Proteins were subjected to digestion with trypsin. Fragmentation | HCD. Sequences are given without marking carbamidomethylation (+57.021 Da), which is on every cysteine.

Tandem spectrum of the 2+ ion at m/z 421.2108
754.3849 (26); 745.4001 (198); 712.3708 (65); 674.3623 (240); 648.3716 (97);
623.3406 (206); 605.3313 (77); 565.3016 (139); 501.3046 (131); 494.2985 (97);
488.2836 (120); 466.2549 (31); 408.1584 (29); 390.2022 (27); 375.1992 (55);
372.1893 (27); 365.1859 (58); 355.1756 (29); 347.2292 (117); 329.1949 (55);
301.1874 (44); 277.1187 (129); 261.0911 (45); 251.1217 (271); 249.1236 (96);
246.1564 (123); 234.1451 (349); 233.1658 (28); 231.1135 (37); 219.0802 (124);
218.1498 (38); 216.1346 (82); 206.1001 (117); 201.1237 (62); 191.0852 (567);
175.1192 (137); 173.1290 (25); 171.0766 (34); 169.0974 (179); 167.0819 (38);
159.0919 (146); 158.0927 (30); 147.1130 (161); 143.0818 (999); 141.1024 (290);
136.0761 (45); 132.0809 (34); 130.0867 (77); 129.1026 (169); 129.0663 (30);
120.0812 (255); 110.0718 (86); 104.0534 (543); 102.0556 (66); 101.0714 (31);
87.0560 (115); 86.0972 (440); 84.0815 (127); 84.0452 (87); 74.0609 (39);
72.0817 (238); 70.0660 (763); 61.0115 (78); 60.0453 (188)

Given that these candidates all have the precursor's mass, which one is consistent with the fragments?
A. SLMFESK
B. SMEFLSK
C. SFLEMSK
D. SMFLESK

Answer: B
Looking at matched b and y ions, we get 4 for A, 7 for B, 4 for C and 5 for D.

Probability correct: 99%
Matched peaks: 60.0453 a1, 84.0452 imm(E-H2O), 84.0815 imm(K-NH3), 86.0972 imm(L/I), 102.0556 imm(E), 104.0534 imm(M), 120.0812 imm(F), 129.1026 y1-H2O, 130.0867 y1-NH3, 147.1130 y1, 191.0852 a2, 216.1346 y2-H2O, 219.0802 b2, 234.1451 y2, 347.2292 y3, 372.1893 int(EFL-H2O), 390.2022 int(EFL), 408.1584 int(MEF), 494.2985 y4, 605.3313 y5-H2O, 623.3406 y5, 754.3849 y6